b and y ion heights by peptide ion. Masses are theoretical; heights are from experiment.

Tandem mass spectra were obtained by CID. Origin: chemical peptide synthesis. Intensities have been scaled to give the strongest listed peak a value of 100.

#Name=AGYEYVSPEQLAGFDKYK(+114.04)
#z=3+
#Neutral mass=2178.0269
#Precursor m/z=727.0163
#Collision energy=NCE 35
261.156[4] "y1",292.129[3] "b3",407.708[2] "y5++",421.172[7] "b4",424.219[4] "y2",436.219[3] "y6++",471.738[3] "y7++",528.280[3] "y8++",552.314[5] "y3",584.235[13] "b5"
592.309[3] "y9++",656.830[5] "y10++",667.341[12] "y4",683.304[42] "b6",705.357[29] "y11++",748.873[100] "y12++",770.336[8] "b7",798.407[64] "y13++",814.409[12] "y5",867.388[2] "b8"
871.431[22] "y6",878.415[1] "b16++",879.938[80] "y14++",942.468[10] "y7",944.460[35] "y15++",959.947[10] "b17++",996.431[3] "b9",1025.991[9] "y16++",1054.502[4] "y17++",1055.552[3] "y8"
1124.490[4] "b10",1237.573[2] "b11"
END

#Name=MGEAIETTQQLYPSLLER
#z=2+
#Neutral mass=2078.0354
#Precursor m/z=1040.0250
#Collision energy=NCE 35
389.149[1] "b4",417.246[5] "y3",502.233[2] "b5",530.330[2] "y4",617.362[3] "y5",631.276[2] "b6",714.414[100] "y6",732.323[2] "b7",833.371[3] "b8",877.478[47] "y7"
881.473[1] "y15++",945.994[2] "y16++",961.430[5] "b9",974.505[2] "y17++",990.562[14] "y8",1089.488[7] "b10",1118.620[12] "y9",1202.572[20] "b11",1246.679[6] "y10",1347.727[17] "y11"
1365.635[38] "b12",1448.774[7] "y12",1577.817[6] "y13",1662.804[3] "b15",1690.901[2] "y14",1775.888[2] "b16",1904.931[1] "b17"
END

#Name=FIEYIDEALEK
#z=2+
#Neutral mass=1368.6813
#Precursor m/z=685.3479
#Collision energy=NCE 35
261.160[23] "b2",276.155[5] "y2",389.239[6] "y3",390.202[18] "b3",460.277[8] "y4",553.266[18] "b4",555.272[6] "y9++",589.319[9] "y5",611.814[2] "y10++",666.350[18] "b5"
704.346[42] "y6",781.377[6] "b6",817.430[33] "y7",910.419[4] "b7",980.494[58] "y8",981.456[16] "b8",1094.540[9] "b9",1109.536[100] "y9",1222.620[2] "y10",1223.583[6] "b10"
END

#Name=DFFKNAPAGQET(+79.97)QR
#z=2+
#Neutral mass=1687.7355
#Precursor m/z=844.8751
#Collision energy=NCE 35
263.103[3] "b2",303.178[8] "y2",410.171[5] "b3",446.222[2] "b8++",484.192[6] "y3",519.224[1] "y9++",538.266[3] "b4",576.246[2] "y10++",613.234[17] "y4",640.293[11] "y11++"
652.309[12] "b5",693.790[3] "b12++",713.827[30] "y12++",723.346[26] "b6",741.293[14] "y5",757.819[5] "b13++",787.362[100] "y13++",798.314[10] "y6",820.399[5] "b7",869.351[15] "y7"
891.436[2] "b8",948.457[3] "b9",966.404[40] "y8",1037.441[10] "y9",1076.516[13] "b10",1151.484[15] "y10",1205.559[4] "b11",1279.579[2] "y11",1386.573[2] "b12",1514.631[3] "b13"
END

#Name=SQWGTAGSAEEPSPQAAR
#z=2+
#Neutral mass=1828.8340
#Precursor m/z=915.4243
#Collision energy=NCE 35
317.193[2] "y3",402.177[3] "b3",459.199[2] "b4",542.305[21] "y5",560.246[4] "b5",629.337[3] "y6",631.283[6] "b6",688.305[3] "b7",714.839[1] "y15++",726.389[100] "y7"
775.337[4] "b8",807.879[55] "y16++",846.374[6] "b9",855.432[41] "y8",871.908[6] "y17++",975.417[12] "b10",984.474[25] "y9",1055.512[21] "y10",1104.459[33] "b11",1142.544[16] "y11"
1199.565[42] "y12",1201.512[3] "b12",1270.602[21] "y13",1288.544[9] "b13",1371.650[6] "y14",1428.671[12] "y15",1513.655[3] "b15",1584.693[3] "b16",1614.751[2] "y16",1655.730[5] "b17"
END

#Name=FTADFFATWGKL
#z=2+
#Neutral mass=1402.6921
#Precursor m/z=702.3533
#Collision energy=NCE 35
249.123[19] "b2",260.197[16] "y2",317.218[30] "y3",320.160[2] "b3",435.187[24] "b4",485.263[2] "y8++",503.298[61] "y4",578.295[4] "y10++",582.256[32] "b5",604.345[65] "y5"
628.819[15] "y11++",636.806[19] "b11++",675.382[63] "y6",729.324[47] "b6",800.361[39] "b7",822.451[76] "y7",901.409[27] "b8",969.519[47] "y8",1084.546[40] "y9",1087.488[36] "b9"
1144.510[32] "b10",1155.583[100] "y10",1256.631[8] "y11",1272.605[7] "b11"
END

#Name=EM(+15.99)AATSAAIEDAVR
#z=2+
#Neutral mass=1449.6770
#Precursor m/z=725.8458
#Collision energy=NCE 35
274.187[6] "y2",277.085[6] "b2",345.224[10] "y3",348.122[3] "b3",419.159[9] "b4",460.251[34] "y4",516.770[1] "y10++",520.207[7] "b5",552.288[1] "y11++",587.807[4] "y12++"
589.294[100] "y5",607.239[4] "b6",661.324[5] "y13++",678.276[15] "b7",702.378[77] "y6",749.313[7] "b8",773.415[99] "y7",844.452[90] "y8",862.398[12] "b9",931.484[89] "y9"
991.440[6] "b10",1032.532[85] "y10",1103.569[17] "y11",1106.467[4] "b11",1174.606[26] "y12",1177.504[3] "b12",1276.573[7] "b13"
END

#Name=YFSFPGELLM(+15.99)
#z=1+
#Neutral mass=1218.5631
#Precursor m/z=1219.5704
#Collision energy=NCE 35
392.221[1] "y3",675.338[100] "y6",822.407[17] "y7",828.356[6] "b7",909.439[10] "y8",941.440[5] "b8",1054.524[17] "b9"
END